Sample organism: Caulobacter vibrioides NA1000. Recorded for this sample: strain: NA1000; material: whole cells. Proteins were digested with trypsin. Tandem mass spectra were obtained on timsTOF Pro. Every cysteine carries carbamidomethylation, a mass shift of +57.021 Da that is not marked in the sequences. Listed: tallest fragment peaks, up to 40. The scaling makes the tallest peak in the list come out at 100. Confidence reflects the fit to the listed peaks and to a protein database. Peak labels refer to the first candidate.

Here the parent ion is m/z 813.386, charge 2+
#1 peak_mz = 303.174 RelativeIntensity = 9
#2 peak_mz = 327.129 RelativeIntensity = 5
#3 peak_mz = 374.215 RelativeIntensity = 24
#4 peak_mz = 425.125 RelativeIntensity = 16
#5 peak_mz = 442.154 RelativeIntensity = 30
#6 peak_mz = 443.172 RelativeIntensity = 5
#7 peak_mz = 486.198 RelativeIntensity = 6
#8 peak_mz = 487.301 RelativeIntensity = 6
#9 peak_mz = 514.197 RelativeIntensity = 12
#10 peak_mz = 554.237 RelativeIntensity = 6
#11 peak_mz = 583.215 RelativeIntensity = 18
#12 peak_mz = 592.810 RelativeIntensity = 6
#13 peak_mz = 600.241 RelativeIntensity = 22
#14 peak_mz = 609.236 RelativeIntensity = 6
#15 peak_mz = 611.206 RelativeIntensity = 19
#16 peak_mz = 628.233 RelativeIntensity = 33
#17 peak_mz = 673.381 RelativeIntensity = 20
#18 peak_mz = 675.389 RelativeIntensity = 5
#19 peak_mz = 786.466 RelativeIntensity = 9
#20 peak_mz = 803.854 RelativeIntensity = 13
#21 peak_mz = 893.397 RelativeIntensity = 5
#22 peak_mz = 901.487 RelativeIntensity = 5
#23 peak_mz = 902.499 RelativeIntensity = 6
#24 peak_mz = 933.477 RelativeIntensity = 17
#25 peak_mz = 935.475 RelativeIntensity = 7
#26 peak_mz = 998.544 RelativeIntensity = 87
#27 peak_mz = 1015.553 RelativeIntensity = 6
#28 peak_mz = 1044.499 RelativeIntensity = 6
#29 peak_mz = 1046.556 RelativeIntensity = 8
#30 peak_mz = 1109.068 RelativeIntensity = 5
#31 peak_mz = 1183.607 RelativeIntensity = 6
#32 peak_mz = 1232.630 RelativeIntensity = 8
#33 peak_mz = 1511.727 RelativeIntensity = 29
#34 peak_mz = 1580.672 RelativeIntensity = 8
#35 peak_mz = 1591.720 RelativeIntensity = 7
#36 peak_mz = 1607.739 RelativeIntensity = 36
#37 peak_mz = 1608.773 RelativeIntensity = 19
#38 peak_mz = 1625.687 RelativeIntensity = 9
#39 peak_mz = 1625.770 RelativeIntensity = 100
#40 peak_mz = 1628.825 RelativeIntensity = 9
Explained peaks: 303.174 = y3; 374.215 = y4; 487.301 = y5; 673.381 = y6; 786.466 = y7; 901.487 = y8; 998.544 = y9; 592.810 = y10++; 1511.727 = y13; 327.129 = b3; 442.154 = b4; 628.233 = b5; 425.125 = b4-NH3; 611.206 = b5-NH3; 600.241 = a5; 1625.770 = p
Sequence: NPDDWPDLWIAAGR [0.99]
Modifications: none
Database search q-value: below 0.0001
Measured neutral mass: 1624.757 Da